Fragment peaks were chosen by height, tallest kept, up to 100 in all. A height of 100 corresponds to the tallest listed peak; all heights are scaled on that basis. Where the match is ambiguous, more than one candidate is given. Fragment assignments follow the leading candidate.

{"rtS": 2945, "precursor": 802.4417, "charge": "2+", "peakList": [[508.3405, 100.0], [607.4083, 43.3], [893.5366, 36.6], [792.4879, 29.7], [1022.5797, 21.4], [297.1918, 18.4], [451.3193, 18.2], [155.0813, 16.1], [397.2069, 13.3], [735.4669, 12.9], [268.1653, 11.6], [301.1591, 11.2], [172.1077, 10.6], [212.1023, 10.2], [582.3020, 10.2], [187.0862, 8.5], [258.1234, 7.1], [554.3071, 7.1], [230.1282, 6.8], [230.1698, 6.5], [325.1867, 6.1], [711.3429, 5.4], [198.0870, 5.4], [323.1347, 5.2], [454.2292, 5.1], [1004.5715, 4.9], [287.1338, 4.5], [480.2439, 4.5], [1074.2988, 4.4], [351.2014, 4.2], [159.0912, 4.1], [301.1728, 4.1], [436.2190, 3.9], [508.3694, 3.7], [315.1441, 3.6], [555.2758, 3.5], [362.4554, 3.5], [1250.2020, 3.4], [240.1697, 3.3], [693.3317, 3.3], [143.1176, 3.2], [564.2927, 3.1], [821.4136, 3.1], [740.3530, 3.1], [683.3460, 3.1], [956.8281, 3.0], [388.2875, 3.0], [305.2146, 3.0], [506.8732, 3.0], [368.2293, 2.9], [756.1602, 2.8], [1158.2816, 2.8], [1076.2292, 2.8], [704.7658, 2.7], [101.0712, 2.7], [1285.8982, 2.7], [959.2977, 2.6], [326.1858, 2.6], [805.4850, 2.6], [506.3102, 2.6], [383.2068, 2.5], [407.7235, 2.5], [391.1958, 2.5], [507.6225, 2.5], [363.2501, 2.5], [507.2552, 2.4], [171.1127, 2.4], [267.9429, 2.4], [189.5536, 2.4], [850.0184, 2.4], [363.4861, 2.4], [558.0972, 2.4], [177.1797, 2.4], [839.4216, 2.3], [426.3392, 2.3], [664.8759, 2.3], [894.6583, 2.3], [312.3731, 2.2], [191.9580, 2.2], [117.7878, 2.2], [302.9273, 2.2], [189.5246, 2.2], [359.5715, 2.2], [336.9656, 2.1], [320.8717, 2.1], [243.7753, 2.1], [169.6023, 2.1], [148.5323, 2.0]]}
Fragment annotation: y1 (451.3193); y2 (508.3405); y3 (607.4083); y4 (735.4669); y5 (792.4879); y6 (893.5366); y7 (1022.5797); b2 (258.1234); b3 (315.1441); b6 (582.3020); b7 (711.3429); y7-H2O (1004.5715); y11-H2O 2+ (664.8759); b6-H2O (564.2927); b7-H2O (693.3317); a2 (230.1282); a6 (554.3071); a7 (683.3460); int GL-CO (143.1176); int GP (155.0813); int GL (171.1127); int GPG (212.1023); int PGL (268.1653); int TGQ (287.1338); int GPGL (325.1867); int PGLE (397.2069); int PGLETG (555.2758); Imm-Q (101.0712); Imm-W (159.0912); tag ion (305.2146)
Suggested sequence: AWGPGLETGQVGK(+304.21)
Reliability: 99%
Calculated monoisotopic mass: 1602.8690 Da
Precursor mass error: -0.1 ppm
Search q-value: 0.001
Measured neutral mass: 1602.869 Da

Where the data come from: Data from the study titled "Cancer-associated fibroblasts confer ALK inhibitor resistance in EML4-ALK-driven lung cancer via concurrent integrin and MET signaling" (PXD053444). The sample under study is from Homo sapiens. Sample conditions: run type: fraction series; extract: whole proteome (no phospho-enrichment); tmt channels: vehicle (DMSO) or ALK inhibitor (AL1), monoculture or coculture with fibroblasts, 4 replicates each; fraction: 11. For digestion, trypsin was used. Data were collected with HCD fragmentation on Q Exactive.